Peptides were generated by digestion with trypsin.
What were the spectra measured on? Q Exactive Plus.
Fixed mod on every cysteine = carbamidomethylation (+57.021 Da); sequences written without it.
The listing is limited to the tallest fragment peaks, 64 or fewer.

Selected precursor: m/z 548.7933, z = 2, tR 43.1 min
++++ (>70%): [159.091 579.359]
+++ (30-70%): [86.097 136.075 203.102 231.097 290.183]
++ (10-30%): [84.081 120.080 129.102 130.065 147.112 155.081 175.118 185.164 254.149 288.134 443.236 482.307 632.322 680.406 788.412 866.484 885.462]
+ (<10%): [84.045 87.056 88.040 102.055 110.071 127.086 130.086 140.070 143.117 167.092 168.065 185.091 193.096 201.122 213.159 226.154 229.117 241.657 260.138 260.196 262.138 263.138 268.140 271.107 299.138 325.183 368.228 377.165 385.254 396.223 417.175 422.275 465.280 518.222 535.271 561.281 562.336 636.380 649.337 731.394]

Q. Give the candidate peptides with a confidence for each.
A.
1) TEWTPPPLR	99%

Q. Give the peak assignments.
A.
imm(E-H2O) 84.045
imm(L/I) 86.097
imm(E) 102.055
imm(W) 159.091
y1 175.118
a2 203.102
b2 231.097
y4++ 241.657
int. WT-CO 260.138
int. WT 288.134
y5++ 290.183
y3-NH3 368.228
y3 385.254
b3 417.175
y4-NH3 465.280
y4 482.307
b4 518.222
y5-NH3 562.336
y5 579.359
y6 680.406
y7 866.484